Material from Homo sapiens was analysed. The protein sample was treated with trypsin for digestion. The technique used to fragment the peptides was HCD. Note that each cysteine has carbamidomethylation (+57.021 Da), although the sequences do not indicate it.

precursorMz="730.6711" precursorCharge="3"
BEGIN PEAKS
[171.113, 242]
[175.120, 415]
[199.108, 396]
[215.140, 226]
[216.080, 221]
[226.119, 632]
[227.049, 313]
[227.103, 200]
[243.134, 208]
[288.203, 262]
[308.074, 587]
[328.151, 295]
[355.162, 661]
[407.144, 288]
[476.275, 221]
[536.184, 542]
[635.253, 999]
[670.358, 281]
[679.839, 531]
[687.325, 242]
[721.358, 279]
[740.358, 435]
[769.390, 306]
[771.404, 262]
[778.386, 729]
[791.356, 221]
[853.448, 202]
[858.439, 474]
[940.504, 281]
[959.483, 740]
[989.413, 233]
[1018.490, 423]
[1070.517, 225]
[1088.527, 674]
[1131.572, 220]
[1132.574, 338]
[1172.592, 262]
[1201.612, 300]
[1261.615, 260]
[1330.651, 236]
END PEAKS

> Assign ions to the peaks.
int EL-CO (215.140) | int PQ (226.119) | int EL (243.134) | b2 (308.074) | int PQE (355.162) | b3 (407.144) | y4 (476.275) | b4 (536.184) | b5 (635.253) | y6 (670.358) | y13-NH3^2 (721.358) | y14-H2O^2 (769.390) | y7 (771.404) | y14^2 (778.386) | y8 (858.439) | y9 (959.483) | b8 (989.413) | y10-H2O (1070.517) | y10 (1088.527) | y11 (1201.612) | y12 (1330.651)

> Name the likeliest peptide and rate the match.
CM(ox)VEVPQELETSTGHSLEK
How sure: 99%
Other contenders: none

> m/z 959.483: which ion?
m/z 959.483 = y9; the last 9 residues (TSTGHSLEK), charge 1+.

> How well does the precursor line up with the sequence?
The expected m/z is 730.6733, making the error -3.0 ppm.

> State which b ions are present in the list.
b2, b3, b4, b5 and b8.